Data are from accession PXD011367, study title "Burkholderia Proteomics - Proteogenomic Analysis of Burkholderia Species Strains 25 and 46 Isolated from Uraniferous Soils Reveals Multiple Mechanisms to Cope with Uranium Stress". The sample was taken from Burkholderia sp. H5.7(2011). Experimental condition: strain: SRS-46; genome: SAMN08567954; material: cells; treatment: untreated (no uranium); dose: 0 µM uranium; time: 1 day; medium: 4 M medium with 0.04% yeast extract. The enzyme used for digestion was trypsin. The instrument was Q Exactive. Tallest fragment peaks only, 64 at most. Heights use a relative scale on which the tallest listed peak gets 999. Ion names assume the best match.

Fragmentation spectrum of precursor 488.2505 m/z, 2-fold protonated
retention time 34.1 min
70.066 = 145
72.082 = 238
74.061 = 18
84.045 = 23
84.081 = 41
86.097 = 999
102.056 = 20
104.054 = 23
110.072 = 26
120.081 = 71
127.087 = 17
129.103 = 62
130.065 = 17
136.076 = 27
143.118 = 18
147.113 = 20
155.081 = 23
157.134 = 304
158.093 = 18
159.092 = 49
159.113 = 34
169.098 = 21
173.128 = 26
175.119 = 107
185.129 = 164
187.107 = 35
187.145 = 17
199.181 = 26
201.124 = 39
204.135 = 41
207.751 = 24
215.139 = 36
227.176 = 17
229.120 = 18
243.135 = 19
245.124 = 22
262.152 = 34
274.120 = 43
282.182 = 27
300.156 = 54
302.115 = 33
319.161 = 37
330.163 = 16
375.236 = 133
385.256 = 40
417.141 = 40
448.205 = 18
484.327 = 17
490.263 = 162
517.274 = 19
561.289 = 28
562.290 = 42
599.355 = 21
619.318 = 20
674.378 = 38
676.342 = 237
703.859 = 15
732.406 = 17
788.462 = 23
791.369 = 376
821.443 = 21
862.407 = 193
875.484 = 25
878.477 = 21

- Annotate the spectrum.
  immonium L/I at 86.10; a2 at 157.13; y1-NH3 at 158.09; immonium W at 159.09; int(IS-CO) at 173.13; y1 at 175.12; b2 at 185.13; int(IS) at 201.12; int(DI) at 229.12; y2-NH3 at 245.12; y2 at 262.15; int(DW-CO) at 274.12; b3 at 300.16; int(DW) at 302.12; y5-NH3 2+ at 330.16; y3 at 375.24; int(DWD) at 417.14; y4 at 490.26; y5 at 676.34; y6 at 791.37; y7 at 862.41

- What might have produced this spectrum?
  LADWDISR
Chance of being right: 99%
Alternatives: n/a

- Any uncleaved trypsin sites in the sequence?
  None present.

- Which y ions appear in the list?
  y1, y2, y3, y4, y5, y6 and y7.

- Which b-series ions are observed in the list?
  b2 and b3.

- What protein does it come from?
  Methionine--tRNA ligase (metG, A0A1B4PU70, Burkholderia cepacia), residues 244 to 251 (shared; other genes: 2).